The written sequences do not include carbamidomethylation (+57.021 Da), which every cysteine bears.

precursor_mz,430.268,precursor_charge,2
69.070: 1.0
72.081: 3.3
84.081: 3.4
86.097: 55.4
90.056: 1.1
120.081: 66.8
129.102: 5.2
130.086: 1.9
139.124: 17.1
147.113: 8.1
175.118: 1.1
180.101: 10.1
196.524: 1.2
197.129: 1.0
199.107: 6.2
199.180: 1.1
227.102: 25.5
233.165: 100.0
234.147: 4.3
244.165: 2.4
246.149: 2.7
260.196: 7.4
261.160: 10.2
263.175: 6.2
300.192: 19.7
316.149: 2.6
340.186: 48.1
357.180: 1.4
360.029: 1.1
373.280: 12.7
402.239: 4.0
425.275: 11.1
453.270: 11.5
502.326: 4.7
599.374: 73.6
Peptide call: FIPELIK - 50% / FLPELLK - 50%
The I/L forms fit the peaks equally well.
Annotated peaks (best match): 84.081 Imm-K-NH3, 86.097 Imm-L/I, 120.081 Imm-F, 129.102 y1-H2O, 130.086 y1-NH3, 147.113 y1, 199.107 int. PE-CO, 227.102 int. PE, 233.165 a2, 260.196 y2, 261.160 b2, 300.192 y5^2, 340.186 int. IPE, 373.280 y3, 453.270 int. IPEL, 502.326 y4, 599.374 y5

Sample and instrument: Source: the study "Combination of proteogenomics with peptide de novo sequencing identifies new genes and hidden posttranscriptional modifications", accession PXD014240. Species of origin: Sordaria macrospora. Sample conditions: strain: R19027 (wild type); genotype: wild type; genome: PRJNA391581; material: mycelium; time: 7 days; medium: BMM liquid medium; method: trypsin digestion, pH 8. Enzyme used for proteolysis: trypsin.